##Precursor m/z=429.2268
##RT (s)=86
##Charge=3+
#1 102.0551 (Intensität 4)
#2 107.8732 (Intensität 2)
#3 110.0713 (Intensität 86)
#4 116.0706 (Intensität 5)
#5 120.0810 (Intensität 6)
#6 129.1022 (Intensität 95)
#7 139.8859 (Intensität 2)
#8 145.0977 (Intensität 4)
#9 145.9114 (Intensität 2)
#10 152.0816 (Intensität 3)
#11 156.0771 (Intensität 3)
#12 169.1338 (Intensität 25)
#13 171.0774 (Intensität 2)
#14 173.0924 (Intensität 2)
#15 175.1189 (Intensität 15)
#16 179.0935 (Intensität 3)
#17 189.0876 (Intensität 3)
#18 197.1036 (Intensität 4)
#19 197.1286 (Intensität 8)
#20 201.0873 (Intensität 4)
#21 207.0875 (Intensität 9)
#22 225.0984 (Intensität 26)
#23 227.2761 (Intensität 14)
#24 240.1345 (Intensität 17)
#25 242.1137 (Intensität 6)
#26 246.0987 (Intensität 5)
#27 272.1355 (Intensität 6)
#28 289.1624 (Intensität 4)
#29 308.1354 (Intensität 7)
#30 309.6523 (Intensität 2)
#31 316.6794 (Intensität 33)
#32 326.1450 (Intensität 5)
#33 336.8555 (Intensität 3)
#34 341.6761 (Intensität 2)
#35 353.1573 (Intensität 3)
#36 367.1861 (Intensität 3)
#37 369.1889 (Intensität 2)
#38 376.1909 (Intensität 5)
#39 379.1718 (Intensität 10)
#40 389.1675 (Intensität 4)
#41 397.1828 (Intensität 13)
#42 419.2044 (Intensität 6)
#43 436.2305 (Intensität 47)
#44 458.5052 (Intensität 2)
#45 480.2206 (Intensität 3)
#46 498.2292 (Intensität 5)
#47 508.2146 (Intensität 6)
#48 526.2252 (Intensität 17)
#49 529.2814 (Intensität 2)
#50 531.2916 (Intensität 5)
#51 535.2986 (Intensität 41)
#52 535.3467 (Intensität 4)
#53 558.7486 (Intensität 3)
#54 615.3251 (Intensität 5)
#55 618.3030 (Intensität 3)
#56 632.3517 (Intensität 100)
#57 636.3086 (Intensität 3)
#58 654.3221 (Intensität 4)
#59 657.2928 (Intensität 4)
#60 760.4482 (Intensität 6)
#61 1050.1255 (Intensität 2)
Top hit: HSTAEKPVFNR (confidence 99%)
Modified residues: none; Molecular formula: C56H88N18O17; Calculated monoisotopic mass: 1284.6575 Da; Mass error: +0.8 ppm; Share of listed intensity explained: 74%; Cleavages seen: 9 of 10; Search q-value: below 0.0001; Observed mass: 1284.659 Da
Peak assignments:
632.3517  y5
110.0713  H immonium
436.2305  y3
535.2986  y4
316.6794  y5++
225.0984  b2
169.1338  int PV-CO
526.2252  b5
175.1189  y1
397.1828  b4
379.1718  b4-H2O
207.0875  b2-H2O
197.1286  int PV
308.1354  b3-H2O
508.2146  b5-H2O
419.2044  y3-NH3
760.4482  y6
272.1355  y2-NH3
120.0810  F immonium
326.1450  b3
498.2292  a5
531.2916  y9++
376.1909  b7++
615.3251  y5-NH3
289.1624  y2
201.0873  int AE
102.0551  E immonium
197.1036  a2
654.3221  b6
145.0977  int TA-CO
389.1675  int STAE
636.3086  b6-H2O
189.0876  int ST
367.1861  b7-H2O++
173.0924  int TA
171.0774  int ST-H2O
369.1889  a4

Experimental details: enzyme=trypsin. MS/MS fragmentation: HCD.